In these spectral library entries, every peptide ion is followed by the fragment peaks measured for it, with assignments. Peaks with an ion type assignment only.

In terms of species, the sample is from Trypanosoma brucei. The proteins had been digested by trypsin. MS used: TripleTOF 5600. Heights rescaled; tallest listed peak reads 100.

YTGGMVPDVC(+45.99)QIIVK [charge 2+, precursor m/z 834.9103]
213.087 1 int(PD)
216.097 2 int(TGG)
237.127 3 a_2
246.086 1 int(GGM)
265.119 3 b_2
345.163 2 int(GGMV)
347.137 5 int(TGGM)
361.155 1 b_4-H2O
379.160 3 b_4
391.147 2 int(C(+45.99)QI)
482.206 3 a_5
492.196 2 b_5-H2O
510.200 7 b_5
530.782 2 y_9++
581.271 8 a_6
589.211 6 int(PDVC(+45.99)Q)
591.260 10 b_6-H2O
609.270 17 b_6
702.300 8 int(PDVC(+45.99)QI)
749.410 3 y_6
848.467 3 y_7
963.491 2 y_8
1060.547 100 y_9
1159.613 11 y_10
1160.635 2 y_10 M+1
1290.638 2 y_11
1404.706 8 y_13
1668.820 21 precursor
P(correct): 99%

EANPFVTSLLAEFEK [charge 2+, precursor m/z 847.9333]
173.091 3 a_2
183.077 4 b_2-H2O
201.088 4 b_2
217.135 7 int(PF-CO)
245.129 9 int(PF)
287.135 8 a_3
297.120 18 b_3-H2O
315.129 17 b_3
344.199 7 int(PFV)
359.172 5 int(NPF)
394.172 6 b_4-H2O
412.184 3 b_4
423.223 11 y_3
445.244 4 int(PFVT)
531.258 3 a_5
541.239 12 b_5-H2O
542.227 7 b_5-NH3
552.265 15 y_4
559.253 6 b_5
623.304 19 y_5
640.314 8 b_6-H2O
641.294 10 b_6-NH3
658.317 13 b_6
690.874 26 y_12++
736.389 20 y_6
741.361 6 b_7-H2O
839.428 4 precursor-NH3++
936.505 28 y_8
941.485 3 b_9-H2O
1037.553 100 y_9
1072.568 4 b_10
1136.632 64 y_10
1283.692 16 y_11
1380.742 77 y_12
1494.781 14 y_13
1694.867 31 precursor
P(correct): 99%

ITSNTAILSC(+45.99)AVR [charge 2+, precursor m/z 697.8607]
175.119 5 y_1
187.144 6 a_2
215.141 11 b_2
274.189 5 y_2
284.157 10 b_3-H2O
287.137 5 int(NTA)
303.137 5 int(TSN)
345.226 5 y_3
416.215 5 b_4
481.243 5 y_9-H2O++
489.273 5 a_5
494.218 21 y_4
499.240 5 b_5-H2O
517.264 9 b_5
570.288 12 b_6-H2O
571.279 5 b_6-NH3
581.256 63 y_5
581.792 8 y_11-H2O++
588.296 24 b_6
641.333 10 y_12++
684.356 8 b_7-NH3
688.856 19 precursor-H2O++
689.337 24 precursor-NH3++
694.343 100 y_6
701.389 8 b_7
797.455 6 b_8-NH3
807.424 94 y_7
808.440 6 y_7 M+1
814.458 5 b_8
878.465 75 y_8
961.474 5 y_9-H2O
979.507 27 y_9
1093.576 8 y_10
1162.573 10 y_11-H2O
1180.577 80 y_11
1263.624 9 y_12-H2O
1281.618 25 y_12
P(correct): 99%

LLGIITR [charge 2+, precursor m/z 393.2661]
175.117 1 y_1
199.182 14 a_2
227.176 14 b_2
259.140 1 y_2-NH3
276.170 2 y_2
284.199 3 b_3
336.724 1 y_6++
369.287 3 a_4
389.251 11 y_3
397.281 3 b_4
502.339 4 y_4
559.357 100 y_5
672.440 18 y_6
P(correct): 99%

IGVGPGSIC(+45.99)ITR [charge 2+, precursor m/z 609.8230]
171.112 3 b_2
299.210 3 a_4
327.203 7 b_4
475.231 12 y_9++
538.245 9 y_4
544.272 3 y_11-H2O++
651.336 7 y_5
738.354 5 y_6
795.388 13 y_7
892.434 12 y_8
949.459 58 y_9
1048.527 6 y_10
1105.549 4 y_11
1218.633 100 precursor
P(correct): 99%

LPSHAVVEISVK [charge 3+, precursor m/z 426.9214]
129.106 2 y_1-H2O
147.113 3 y_1
246.181 2 y_2
322.152 4 int(PSH)
333.213 7 y_3
337.708 2 y_6++
393.187 6 int(PSHA)
395.200 2 int(SHAV)
446.297 9 y_4
492.257 7 int(PSHAV)
506.271 5 b_5
557.330 2 y_5-H2O
575.340 21 y_5
591.324 7 int(PSHAVV)
605.341 7 b_6
674.409 21 y_6
676.409 2 a_7
704.407 2 b_7
773.477 13 y_7
833.451 3 b_8
844.510 13 y_8
981.568 12 y_9
1068.601 11 y_10
1147.638 5 y_11-H2O
1165.656 100 y_11
P(correct): 99%